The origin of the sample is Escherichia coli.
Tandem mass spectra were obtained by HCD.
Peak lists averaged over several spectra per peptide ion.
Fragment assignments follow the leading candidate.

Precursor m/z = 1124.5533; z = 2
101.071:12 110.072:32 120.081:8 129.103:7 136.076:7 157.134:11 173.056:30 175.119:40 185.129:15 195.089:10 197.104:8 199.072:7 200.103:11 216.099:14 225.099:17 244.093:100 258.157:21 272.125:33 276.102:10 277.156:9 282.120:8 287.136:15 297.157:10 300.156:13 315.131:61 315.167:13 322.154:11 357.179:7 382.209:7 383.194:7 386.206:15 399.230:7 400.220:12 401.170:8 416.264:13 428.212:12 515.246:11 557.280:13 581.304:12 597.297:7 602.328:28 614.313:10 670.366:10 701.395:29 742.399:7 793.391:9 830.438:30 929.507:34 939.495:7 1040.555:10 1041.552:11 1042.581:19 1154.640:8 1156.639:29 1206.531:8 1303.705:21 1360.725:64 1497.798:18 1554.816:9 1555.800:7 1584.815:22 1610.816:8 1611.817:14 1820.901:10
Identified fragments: {"immonium Q": 101.071, "immonium H": 110.072, "immonium F": 120.081, "immonium Y": 136.076, "internal-AL-CO": 157.134, "b2+": 173.056, "y1+": 175.119, "internal-AL": 185.129, "internal-HG": 195.089, "internal-SH-CO": 197.104, "internal-GAA": 200.103, "a3+": 216.099, "internal-SH": 225.099, "b3+": 244.093, "internal-SHG": 282.120, "a4+": 287.136, "b4+": 315.131, "a5+": 400.220, "y3+": 416.264, "b5+": 428.212, "y5+": 602.328, "y6+": 701.395, "y7+": 830.438, "y8+": 929.507, "y10+": 1156.639, "b12+": 1206.531, "y11+": 1303.705, "y12+": 1360.725, "y13+": 1497.798, "y14+": 1584.815, "y16+": 1820.901}
Call: DGAALGY[Oxidation]SHGFNIVEVGEQIR
Probability correct: 0.99
Mods: oxidation on Y7
Intensity explained: 67%
From protein: Ketol-acid reductoisomerase (NADP(+)) (ilvC, P05793)
Species: Escherichia coli